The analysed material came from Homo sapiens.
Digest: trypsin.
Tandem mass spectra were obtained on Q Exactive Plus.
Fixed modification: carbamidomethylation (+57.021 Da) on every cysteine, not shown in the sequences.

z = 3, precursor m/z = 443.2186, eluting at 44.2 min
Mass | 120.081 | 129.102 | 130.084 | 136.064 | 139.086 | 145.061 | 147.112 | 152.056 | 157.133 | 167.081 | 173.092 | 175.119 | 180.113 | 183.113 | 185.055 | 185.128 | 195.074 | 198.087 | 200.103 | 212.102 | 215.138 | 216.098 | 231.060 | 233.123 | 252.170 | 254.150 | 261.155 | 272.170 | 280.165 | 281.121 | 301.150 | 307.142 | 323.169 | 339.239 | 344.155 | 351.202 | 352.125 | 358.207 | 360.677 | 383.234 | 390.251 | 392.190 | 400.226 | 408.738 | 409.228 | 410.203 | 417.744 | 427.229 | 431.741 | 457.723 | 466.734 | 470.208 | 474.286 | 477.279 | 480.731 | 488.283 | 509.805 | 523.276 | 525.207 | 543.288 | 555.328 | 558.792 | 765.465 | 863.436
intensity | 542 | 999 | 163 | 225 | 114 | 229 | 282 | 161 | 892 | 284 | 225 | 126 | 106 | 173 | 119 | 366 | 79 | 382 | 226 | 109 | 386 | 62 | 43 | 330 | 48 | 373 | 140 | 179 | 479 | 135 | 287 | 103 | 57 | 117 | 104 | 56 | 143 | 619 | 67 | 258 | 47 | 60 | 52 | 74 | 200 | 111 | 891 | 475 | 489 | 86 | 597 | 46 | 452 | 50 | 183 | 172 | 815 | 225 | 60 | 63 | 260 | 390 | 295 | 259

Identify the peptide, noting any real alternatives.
{"IAIS[Phospho]PLKS[Phospho]PNK": 0.99}

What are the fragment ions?
147.112 = y1+ | 261.155 = y2+ | 358.207 = y3+ | 525.207 = y4+ | 863.436 = y7+ | 185.128 = b2+ | 129.102 = y1-H2O+ | 427.229 = y4-H3PO4+ | 555.328 = y5-H3PO4+ | 765.465 = y7-H3PO4+ | 383.234 = y7-H3PO4++ | 466.734 = y8-H3PO4++ | 523.276 = y9-H3PO4++ | 558.792 = y10-H3PO4++ | 157.133 = a2+ | 339.239 = int(PLK) | 352.125 = int(AIS[Phospho])

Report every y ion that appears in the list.
y1, y2, y3, y4 and y7.

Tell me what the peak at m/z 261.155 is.
The ion observed at m/z 261.155 is y2+. It represents the last 2 residues (NK), charge 1+.

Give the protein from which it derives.
Protein lin-54 homolog (LIN54, Q6MZP7), residues 307 to 317.

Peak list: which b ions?
b2.